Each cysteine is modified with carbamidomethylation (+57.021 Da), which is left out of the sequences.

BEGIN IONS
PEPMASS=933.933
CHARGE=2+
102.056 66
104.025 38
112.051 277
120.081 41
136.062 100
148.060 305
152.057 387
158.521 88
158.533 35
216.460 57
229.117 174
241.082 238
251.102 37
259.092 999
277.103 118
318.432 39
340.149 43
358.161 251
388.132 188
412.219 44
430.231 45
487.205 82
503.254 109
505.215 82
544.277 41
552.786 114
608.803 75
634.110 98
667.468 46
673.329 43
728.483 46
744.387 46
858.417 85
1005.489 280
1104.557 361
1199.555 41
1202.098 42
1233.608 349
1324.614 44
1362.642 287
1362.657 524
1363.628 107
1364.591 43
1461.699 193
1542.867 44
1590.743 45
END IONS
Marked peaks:
- 148.060: y1 +E
- 277.103: y2 +E
- 505.215: y4 +VE
- 430.231: b5
- 744.387: b8 +KDA
- 858.417: b9 +N
- 1005.489: b10 +F
- 503.254: b10²⁺
- 1104.557: b11 +V
- 552.786: b11²⁺
- 1233.608: b12 +E
- 1362.657: b13 +E
- 1461.699: b14 +V
- 1590.743: b15 +E
- 259.092: y2-H2O
- 388.132: y3-H2O
- 487.205: y4-H2O
- 412.219: b5-H2O
- 544.277: b11-NH3²⁺
- 608.803: b12-NH3²⁺
- 673.329: b13-NH3²⁺
- 229.117: internal-VE
- 340.149: internal-VEE-H2O
- 358.161: internal-VEE
- 102.056: imm E
- 120.081: imm F
Assignment: AATSVKDANFVEEVEEE
Certainty: 99%
Calculated monoisotopic mass: 1865.8531 Da
Protein: Ribosome-associated factor Y (yfiA, P0AD51)
Taxon: Escherichia coli
Stretches of unproven order: A1-V5, K6-A8

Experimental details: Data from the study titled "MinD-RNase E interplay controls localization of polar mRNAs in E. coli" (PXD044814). Species sampled: Escherichia coli. Sample details: strain: chi1488 (minicell-producing); material: minicells (cell poles); extract: anti-GFP pull-down of MS2-GFP-bound RNA, on-bead tryptic digest. Proteins were proteolysed with trypsin. Run on Q Exactive Plus. Fragment peaks have been charge-reduced to 1+ wherever their charge could be determined.